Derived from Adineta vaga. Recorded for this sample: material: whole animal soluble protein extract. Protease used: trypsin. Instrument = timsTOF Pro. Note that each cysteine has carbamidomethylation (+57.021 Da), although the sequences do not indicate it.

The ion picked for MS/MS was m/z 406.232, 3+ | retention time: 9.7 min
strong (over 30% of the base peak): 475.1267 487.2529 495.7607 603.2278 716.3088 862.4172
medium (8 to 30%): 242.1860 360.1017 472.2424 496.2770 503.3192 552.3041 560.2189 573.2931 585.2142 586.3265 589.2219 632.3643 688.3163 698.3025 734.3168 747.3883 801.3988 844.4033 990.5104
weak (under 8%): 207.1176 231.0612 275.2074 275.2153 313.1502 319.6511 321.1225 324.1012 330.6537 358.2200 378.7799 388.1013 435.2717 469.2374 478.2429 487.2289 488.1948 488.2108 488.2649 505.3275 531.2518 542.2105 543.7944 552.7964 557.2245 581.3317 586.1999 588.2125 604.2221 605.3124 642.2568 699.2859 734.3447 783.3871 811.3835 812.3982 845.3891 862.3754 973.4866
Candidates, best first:
1. ILKDDEDLKK (tentative, 50%)
2. ILKDDEDIKK (tentative, 50%)
Peaks accounted for (best match):
- int DD, 231.0612
- int LK, 242.1860
- y2, 275.2074
- int DDE, 360.1017
- int LKDD, 472.2424
- y8-NH3(2+), 487.2529
- y8(2+), 495.7607
- y4, 503.3192
- y9-NH3(2+), 543.7944
- y9(2+), 552.3041
- y5, 632.3643
- y6, 747.3883
- b7-H2O, 811.3835
- y7-H2O, 844.4033
- y7-NH3, 845.3891
- y7, 862.4172
- y8-NH3, 973.4866
- y8, 990.5104